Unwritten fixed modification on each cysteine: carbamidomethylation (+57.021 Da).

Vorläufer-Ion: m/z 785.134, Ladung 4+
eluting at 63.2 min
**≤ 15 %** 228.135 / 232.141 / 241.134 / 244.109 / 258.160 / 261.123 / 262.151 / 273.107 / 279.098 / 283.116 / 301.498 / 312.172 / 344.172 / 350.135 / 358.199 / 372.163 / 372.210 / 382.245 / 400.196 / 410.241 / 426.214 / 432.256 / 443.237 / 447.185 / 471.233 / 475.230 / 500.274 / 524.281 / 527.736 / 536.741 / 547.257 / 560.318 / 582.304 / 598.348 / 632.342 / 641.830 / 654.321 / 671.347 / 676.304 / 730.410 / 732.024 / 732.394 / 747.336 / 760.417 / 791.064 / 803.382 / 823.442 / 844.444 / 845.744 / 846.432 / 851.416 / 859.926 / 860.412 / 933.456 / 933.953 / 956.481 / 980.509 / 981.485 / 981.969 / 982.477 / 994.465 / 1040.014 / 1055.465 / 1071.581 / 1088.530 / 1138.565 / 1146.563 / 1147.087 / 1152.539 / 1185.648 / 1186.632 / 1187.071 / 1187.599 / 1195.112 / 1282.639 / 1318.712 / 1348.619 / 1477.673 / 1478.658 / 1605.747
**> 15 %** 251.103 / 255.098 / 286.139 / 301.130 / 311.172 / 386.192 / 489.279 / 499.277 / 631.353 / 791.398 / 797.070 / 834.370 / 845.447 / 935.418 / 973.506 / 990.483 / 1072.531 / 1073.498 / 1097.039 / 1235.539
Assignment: GGWVADYPVNVNFIKELYHTSAESNNGR, probability 0.99
Formula: C140H205N39O44
Monoisotopic mass: 3136.5003 Da
Backbone bonds with an ion: 22 of 27
Precursor neutral mass: 3136.507 Da
Stretches of unproven order: G1-W3, S24-N26, G27-R28
Fragment ions:
  232.141 y2
  547.257 y5
  676.304 y6
  747.336 y7
  834.370 y8
  935.418 y9
  536.741 y10++
  1235.539 y11
  1348.619 y12
  1477.673 y13
  1605.747 y14
  803.382 y14++
  859.926 y15++
  933.456 y16++
  990.483 y17++
  1040.014 y18++
  1097.039 y19++
  1146.563 y20++
  1195.112 y21++
  797.070 y21+++
  851.416 y22+++
  301.130 b3
  400.196 b4
  471.233 b5
  1055.465 y10-NH3
  527.736 y10-H2O++
  981.485 y17-H2O++
  981.969 y17-NH3++
  1088.530 y19-NH3++
  283.116 b3-H2O
  1187.071 b21-H2O++
  443.237 a5
  286.139 internal VAD
  311.172 internal PVN
  350.135 internal ADY
  410.241 internal PVNV
  447.185 internal ADYP
  475.230 internal NVNF
  524.281 internal PVNVN
  671.347 internal PVNVNF
  933.953 y16++ iso1
  982.477 y17-NH3++ iso1

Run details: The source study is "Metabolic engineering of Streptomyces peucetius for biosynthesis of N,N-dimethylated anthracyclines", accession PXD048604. The sample analysed here came from Streptomyces peucetius subsp. caesius. The protease used was trypsin. MS2 spectra: HCD, acquired on Q Exactive HF.